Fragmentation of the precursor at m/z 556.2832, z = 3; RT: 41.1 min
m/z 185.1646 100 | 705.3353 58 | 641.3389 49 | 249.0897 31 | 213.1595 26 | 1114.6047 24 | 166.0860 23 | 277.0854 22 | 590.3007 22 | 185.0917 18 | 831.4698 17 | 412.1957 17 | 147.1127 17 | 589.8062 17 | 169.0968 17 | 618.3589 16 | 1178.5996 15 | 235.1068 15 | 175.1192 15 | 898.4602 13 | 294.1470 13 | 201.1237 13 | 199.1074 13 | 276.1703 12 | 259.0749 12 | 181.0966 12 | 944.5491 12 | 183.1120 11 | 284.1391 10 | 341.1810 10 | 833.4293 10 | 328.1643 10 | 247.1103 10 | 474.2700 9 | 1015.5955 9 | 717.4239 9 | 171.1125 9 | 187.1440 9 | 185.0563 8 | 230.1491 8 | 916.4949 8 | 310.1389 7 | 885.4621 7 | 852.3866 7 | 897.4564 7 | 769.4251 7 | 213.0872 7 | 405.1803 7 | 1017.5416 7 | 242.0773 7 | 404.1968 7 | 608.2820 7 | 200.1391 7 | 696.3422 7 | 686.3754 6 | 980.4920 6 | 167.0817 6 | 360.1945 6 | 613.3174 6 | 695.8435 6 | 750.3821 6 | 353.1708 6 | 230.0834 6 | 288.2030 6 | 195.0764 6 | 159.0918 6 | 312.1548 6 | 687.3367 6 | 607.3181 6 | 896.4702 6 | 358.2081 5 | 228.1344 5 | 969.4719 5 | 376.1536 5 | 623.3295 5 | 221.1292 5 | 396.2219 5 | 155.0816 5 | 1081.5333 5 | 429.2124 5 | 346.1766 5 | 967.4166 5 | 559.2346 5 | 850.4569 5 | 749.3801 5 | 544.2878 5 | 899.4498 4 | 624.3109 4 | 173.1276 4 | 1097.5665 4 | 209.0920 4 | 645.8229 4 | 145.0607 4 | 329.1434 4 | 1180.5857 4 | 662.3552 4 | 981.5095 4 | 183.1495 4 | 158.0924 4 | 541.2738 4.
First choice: LVM(+15.99)EPTFKPWQM(+15.99)K
Probability correct: 0.99
Could also be: none found
Formula: C77H119N17O20S2 | Error: +1.1 ppm | Share of listed intensity explained: 45% | Cleavages seen: 11 of 12 | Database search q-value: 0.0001 | From protein: Presequence protease, mitochondrial (PITRM1, Q5JRX3) | Protein positions: 842-854 | Precursor neutral mass: 1665.828 Da | Residues the ladder does not order: L1-V2
Assignments: y_1 147.1127, imm W 159.0918, a_2 185.1646, b_2 213.1595, y_2-64 230.1491, y_2 294.1470, int PTF-18 328.1643, int PTF 346.1766, y_5^2+ 353.1708, y_3-64 358.2081, b_3 360.1945, int VM(+15.99)E 376.1536, y_3-18 404.1968, y_3-17 405.1803, int PWQ 412.1957, int PTFK 474.2700, y_8^2+ 541.2738, y_4-64 544.2878, int PWQM(+15.99) 559.2346, y_9^2+ 589.8062, y_4 608.2820, b_10^2+ 623.3295, y_5-64 641.3389, b_6 687.3367, y_5 705.3353, y_6 833.4293, y_7-64 916.4949, y_7 980.4920, y_8-64 1017.5416, y_8 1081.5333, y_9-64 1114.6047, y_9 1178.5996

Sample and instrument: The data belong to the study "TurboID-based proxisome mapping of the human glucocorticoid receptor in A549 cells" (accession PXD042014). Species sampled: Homo sapiens. Sample details: strain: A549; material: cells; extract: streptavidin pull-down of biotinylated proteins. Cleavage enzyme: trypsin. The instrument was Q Exactive HF, and the fragmentation method was HCD.